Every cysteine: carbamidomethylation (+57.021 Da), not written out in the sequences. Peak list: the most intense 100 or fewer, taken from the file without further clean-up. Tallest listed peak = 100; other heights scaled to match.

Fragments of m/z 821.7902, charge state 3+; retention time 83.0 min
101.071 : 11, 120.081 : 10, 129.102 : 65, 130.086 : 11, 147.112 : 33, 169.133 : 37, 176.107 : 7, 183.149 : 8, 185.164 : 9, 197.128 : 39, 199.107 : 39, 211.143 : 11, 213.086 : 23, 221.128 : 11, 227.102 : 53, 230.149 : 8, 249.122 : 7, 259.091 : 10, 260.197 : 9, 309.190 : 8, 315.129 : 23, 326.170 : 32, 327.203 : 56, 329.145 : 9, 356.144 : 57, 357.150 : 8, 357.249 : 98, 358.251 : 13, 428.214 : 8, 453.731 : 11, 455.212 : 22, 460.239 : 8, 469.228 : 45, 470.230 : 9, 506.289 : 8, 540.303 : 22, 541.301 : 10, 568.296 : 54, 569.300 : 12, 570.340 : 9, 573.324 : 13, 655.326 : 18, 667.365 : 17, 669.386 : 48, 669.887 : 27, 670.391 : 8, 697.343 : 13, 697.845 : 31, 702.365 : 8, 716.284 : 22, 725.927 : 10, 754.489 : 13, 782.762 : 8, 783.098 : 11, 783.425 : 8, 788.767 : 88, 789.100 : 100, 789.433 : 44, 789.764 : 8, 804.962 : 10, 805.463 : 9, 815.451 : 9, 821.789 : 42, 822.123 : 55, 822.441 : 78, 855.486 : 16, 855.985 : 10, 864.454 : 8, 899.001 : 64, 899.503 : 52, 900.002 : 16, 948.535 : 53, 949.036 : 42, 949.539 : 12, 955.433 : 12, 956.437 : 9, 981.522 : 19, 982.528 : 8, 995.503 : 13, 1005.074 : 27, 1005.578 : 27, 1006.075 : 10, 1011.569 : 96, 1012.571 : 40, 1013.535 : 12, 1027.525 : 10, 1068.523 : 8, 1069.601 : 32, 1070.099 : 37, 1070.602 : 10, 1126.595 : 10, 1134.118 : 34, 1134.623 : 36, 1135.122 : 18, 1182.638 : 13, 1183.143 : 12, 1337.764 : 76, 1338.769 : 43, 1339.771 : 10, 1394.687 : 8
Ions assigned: 129.102 (y1-H2O), 130.086 (y1-NH3), 147.112 (y1), 169.133 (a2), 183.149 (internal LP-CO), 197.128 (b2), 199.107 (internal PT), 211.143 (internal LP), 213.086 (internal DP), 227.102 (internal PE), 230.149 (internal TK), 259.091 (internal EE), 260.197 (y2), 309.190 (internal PTK-H2O), 326.170 (b3), 327.203 (internal PTK), 356.144 (internal PEE), 357.150 (internal PEE isotope), 357.249 (y3), 358.251 (y3 isotope), 455.212 (b4), 469.228 (internal PEEL), 470.230 (internal PEEL isotope), 506.289 (y9++), 540.303 (a5), 568.296 (b5), 569.300 (b5 isotope), 570.340 (y10++), 573.324 (y5), 655.326 (internal PEELVS), 667.365 (b6), 669.386 (y12++), 669.887 (y12++ isotope), 670.391 (y12++ 2nd isotope), 702.365 (y6), 725.927 (y13++), 788.767 (y22+++), 789.100 (y22+++ isotope), 789.433 (y22+++ 2nd isotope), 789.764 (y22+++ 3rd isotope), 804.962 (y15++), 805.463 (y15++ isotope), 815.451 (y7), 821.789 (precursor+++), 822.123 (precursor+++ isotope), 855.486 (y16++), 855.985 (y16++ isotope), 899.001 (y17++), 899.503 (y17++ isotope), 900.002 (y17++ 2nd isotope), 948.535 (y18++), 949.036 (y18++ isotope), 949.539 (y18++ 2nd isotope), 995.503 (b10-H2O), 1005.074 (y19++), 1005.578 (y19++ isotope), 1006.075 (y19++ 2nd isotope), 1011.569 (y9), 1012.571 (y9 isotope), 1069.601 (y20++), 1070.099 (y20++ isotope), 1070.602 (y20++ 2nd isotope), 1126.595 (b11), 1134.118 (y21++), 1134.623 (y21++ isotope), 1135.122 (y21++ 2nd isotope), 1182.638 (y22++), 1183.143 (y22++ isotope), 1337.764 (y12), 1338.769 (y12 isotope), 1339.771 (y12 2nd isotope)
Proposed peptides:
1. VPEELVSTSALPTKPVLETDPLK	confident
Modified residues: none; Calculated mass: 2462.3520 Da; Explained intensity: 84%; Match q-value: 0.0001; Neutral mass: 2462.349 Da; Order taken from the database: S9-A10, P12-T13, P15-V16, T19-D20

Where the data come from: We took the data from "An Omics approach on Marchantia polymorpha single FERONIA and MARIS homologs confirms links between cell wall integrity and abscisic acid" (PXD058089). Sample from Marchantia polymorpha. Enzyme used for proteolysis: trypsin. Spectra from Q Exactive Plus, fragmentation method HCD.